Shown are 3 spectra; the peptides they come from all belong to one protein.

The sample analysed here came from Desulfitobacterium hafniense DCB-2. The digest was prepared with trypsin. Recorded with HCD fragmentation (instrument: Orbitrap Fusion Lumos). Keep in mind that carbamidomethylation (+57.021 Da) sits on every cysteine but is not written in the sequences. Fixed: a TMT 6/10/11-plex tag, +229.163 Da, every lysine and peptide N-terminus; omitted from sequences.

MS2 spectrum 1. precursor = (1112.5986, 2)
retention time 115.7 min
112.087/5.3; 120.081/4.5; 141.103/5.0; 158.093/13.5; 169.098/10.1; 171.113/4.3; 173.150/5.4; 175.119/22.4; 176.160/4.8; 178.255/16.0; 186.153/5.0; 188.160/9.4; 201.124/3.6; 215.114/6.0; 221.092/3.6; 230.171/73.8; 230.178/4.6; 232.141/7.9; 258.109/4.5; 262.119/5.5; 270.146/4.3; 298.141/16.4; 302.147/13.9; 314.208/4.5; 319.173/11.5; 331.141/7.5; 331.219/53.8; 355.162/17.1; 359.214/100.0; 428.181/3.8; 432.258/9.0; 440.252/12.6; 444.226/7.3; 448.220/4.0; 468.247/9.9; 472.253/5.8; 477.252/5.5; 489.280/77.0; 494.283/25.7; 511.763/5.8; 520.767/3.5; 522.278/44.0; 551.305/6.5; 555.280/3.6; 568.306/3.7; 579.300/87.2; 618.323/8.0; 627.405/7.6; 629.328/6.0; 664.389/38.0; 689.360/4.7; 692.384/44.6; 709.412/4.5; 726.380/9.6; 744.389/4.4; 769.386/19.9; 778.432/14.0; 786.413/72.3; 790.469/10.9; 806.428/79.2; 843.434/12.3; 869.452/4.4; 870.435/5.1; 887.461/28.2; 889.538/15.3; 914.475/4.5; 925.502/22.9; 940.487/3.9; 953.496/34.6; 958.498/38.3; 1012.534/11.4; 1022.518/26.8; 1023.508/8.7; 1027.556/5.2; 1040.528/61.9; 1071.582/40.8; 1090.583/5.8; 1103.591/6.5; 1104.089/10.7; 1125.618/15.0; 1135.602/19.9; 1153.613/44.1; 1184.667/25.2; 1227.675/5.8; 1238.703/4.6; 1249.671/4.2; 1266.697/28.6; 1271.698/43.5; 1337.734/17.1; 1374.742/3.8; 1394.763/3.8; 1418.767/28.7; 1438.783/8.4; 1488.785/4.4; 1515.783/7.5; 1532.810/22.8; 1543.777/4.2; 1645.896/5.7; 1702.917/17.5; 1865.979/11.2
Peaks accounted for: immonium R-NH3 at 112.087, immonium F at 120.081, PA-CO internal at 141.103, y1-NH3 at 158.093, PA internal at 169.098, GL internal at 171.113, y1 at 175.119, SL internal at 201.124, y2-NH3 at 215.114, YG internal at 221.092, cleaved tag at 230.171, y2 at 232.141, AEG internal at 258.109, NF internal at 262.119, ATP internal at 270.146, PAE internal at 298.141, y3-NH3 at 302.147, SLL internal at 314.208, y3 at 319.173, a1 at 331.219, PAEG internal at 355.162, b1 at 359.214, y4 at 432.258, YGLN internal at 448.220, PAEGL internal at 468.247, y5-NH3 at 472.253, y5 at 489.280, a2 at 494.283, b2 at 522.278, a3 at 551.305, PAEGLS internal at 555.280, b3 at 579.300, y6 at 618.323, a4 at 664.389, y7 at 689.360, b4 at 692.384, y8-NH3 at 769.386, a5 at 778.432, y8 at 786.413, b5 at 806.428, y9-H2O at 869.452, y9-NH3 at 870.435, y9 at 887.461, a6 at 925.502, y10-H2O at 940.487, b6 at 953.496, y10 at 958.498, a7 at 1012.534, b7-H2O at 1022.518, b7-NH3 at 1023.508, b7 at 1040.528, y11 at 1071.582, precursor-H2O++ at 1103.591, precursor-NH3++ at 1104.089, a8 at 1125.618, b8-H2O at 1135.602, b8 at 1153.613, y12 at 1184.667, a9 at 1238.703, b9-NH3 at 1249.671, b9 at 1266.697, y13 at 1271.698, b10 at 1337.734, y14 at 1418.767, b11 at 1438.783, y15-NH3 at 1515.783, y15 at 1532.810, y16 at 1645.896, y17 at 1702.917, y18 at 1865.979
Proposed sequence: EYGLNFSLLATPAEGLSGR
ID confidence: 99%

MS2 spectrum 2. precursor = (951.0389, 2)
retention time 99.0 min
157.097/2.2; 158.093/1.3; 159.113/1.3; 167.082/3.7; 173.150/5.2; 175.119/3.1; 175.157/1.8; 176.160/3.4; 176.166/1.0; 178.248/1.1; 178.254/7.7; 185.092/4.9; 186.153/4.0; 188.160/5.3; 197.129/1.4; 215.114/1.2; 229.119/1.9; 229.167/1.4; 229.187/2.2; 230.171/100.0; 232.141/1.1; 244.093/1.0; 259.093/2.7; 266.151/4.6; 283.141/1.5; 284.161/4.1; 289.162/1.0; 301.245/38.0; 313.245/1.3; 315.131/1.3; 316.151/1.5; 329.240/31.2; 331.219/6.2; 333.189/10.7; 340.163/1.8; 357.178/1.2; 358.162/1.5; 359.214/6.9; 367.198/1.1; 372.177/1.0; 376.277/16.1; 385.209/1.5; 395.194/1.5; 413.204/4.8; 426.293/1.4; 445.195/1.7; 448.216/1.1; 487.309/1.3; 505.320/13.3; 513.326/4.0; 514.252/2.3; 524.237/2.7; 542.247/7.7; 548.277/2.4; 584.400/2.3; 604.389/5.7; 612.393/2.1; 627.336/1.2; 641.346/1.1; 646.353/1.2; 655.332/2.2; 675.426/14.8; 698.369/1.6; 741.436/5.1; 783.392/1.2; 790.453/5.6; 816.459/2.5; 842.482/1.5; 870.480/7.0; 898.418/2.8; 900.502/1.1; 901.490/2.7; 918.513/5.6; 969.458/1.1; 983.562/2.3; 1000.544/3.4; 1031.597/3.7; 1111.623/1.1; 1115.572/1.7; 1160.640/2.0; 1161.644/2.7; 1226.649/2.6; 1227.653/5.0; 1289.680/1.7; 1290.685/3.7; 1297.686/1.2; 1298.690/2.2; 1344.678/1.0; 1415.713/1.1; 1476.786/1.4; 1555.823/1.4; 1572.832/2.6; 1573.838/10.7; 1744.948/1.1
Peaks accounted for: cleaved tag at 230.171, PSV-H2O internal at 266.151, PSV internal at 284.161, a1 at 301.245, QDA internal at 315.131, SVE internal at 316.151, b1 at 329.240, IQD internal at 357.178, VEE internal at 358.162, EEI internal at 372.177, y1 at 376.277, PSVE internal at 413.204, b2 at 426.293, SVEE internal at 445.195, y2-H2O at 487.309, y2 at 505.320, b3 at 513.326, PSVEE internal at 542.247, a4 at 584.400, y3 at 604.389, b4 at 612.393, PSVEEI internal at 655.332, y4 at 675.426, b5 at 741.436, y5 at 790.453, a6 at 842.482, b6 at 870.480, y6-H2O at 900.502, y6-NH3 at 901.490, y6 at 918.513, b7 at 983.562, y7 at 1031.597, b8 at 1111.623, y8 at 1160.640, y8 M+1 at 1161.644, b9 at 1226.649, y9 at 1289.680, b10 at 1297.686, y12-NH3 at 1555.823, y12 at 1572.832
Proposed sequence: VPSVEEIQDAVEK
ID confidence: 99%

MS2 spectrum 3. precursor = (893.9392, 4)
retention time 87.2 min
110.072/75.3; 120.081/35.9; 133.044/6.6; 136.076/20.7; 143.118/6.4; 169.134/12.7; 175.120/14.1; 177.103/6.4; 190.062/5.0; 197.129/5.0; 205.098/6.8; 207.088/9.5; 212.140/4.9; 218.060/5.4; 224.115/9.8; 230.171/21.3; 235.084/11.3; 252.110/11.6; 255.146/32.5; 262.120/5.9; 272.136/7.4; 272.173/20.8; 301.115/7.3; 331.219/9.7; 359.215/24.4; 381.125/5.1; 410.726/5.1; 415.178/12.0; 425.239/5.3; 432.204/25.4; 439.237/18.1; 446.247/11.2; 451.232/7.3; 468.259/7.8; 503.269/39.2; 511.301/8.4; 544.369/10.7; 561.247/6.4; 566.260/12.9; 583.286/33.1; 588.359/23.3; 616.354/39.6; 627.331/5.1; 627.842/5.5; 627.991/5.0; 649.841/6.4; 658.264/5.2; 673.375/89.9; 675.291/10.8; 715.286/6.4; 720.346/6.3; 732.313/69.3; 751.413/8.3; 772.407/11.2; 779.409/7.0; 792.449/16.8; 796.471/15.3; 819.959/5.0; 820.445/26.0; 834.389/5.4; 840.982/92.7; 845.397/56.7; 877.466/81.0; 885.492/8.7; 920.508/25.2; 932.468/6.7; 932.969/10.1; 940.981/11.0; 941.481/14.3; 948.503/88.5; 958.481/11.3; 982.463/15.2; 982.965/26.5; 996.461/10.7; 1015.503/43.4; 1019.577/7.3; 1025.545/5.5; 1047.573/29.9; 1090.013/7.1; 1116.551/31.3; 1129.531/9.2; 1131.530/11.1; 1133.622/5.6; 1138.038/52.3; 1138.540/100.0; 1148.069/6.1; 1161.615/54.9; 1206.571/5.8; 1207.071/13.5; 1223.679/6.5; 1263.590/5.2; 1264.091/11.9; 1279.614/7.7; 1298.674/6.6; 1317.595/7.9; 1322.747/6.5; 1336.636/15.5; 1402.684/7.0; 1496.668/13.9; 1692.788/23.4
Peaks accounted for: immonium H at 110.072, immonium F at 120.081, immonium C(cam) at 133.044, immonium Y at 136.076, PV-CO internal at 169.134, y1 at 175.120, GF-CO internal at 177.103, PV internal at 197.129, GF internal at 205.098, CG internal at 218.060, NH-CO internal at 224.115, cleaved tag at 230.171, NH internal at 252.110, y2-NH3 at 255.146, GFG internal at 262.120, DR internal at 272.136, y2 at 272.173, GNE internal at 301.115, a1 at 331.219, b1 at 359.215, CGY internal at 381.125, y3-NH3 at 415.178, y3 at 432.204, b2 at 446.247, PVDR internal at 468.259, b3 at 503.269, y4 at 561.247, PVDRD internal at 583.286, a4 at 588.359, b4 at 616.354, b11++ at 649.841, y5-NH3 at 658.264, b5 at 673.375, y5 at 675.291, y6-NH3 at 715.286, y6 at 732.313, a6 at 792.449, b6 at 820.445, y7 at 845.397, b7 at 877.466, a8 at 920.508, b16-NH3++ at 932.468, b16-NH3++ M+1 at 932.969, b16++ at 940.981, b16++ M+1 at 941.481, b8 at 948.503, y8 at 958.481, y17++ at 982.463, y17++ M+1 at 982.965, y9 at 1015.503, a9 at 1019.577, b9 at 1047.573, y10 at 1116.551, y20-NH3++ at 1129.531, a10 at 1133.622, y20++ at 1138.038, y20++ M+1 at 1138.540, b10 at 1161.615, y21++ at 1206.571, y21++ M+1 at 1207.071, y22++ at 1263.590, y22++ M+1 at 1264.091, y11 at 1279.614, b11 at 1298.674, y12 at 1336.636, y13 at 1496.668, y15 at 1692.788
Proposed sequence: ESGIGFGAVNHPVDRDPVCGYTGIIGNECPR
ID confidence: 99%

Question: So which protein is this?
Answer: Anaerobic ribonucleoside-triphosphate reductase (Dhaf_0351, B8G1P5).

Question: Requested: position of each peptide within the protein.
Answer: VPSVEEIQDAVEK (58-70), EYGLNFSLLATPAEGLSGR (607-625), ESGIGFGAVNHPVDRDPVCGYTGIIGNECPR (704-734).

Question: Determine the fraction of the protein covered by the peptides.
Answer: Covered: 63 of 789 residues = 8%.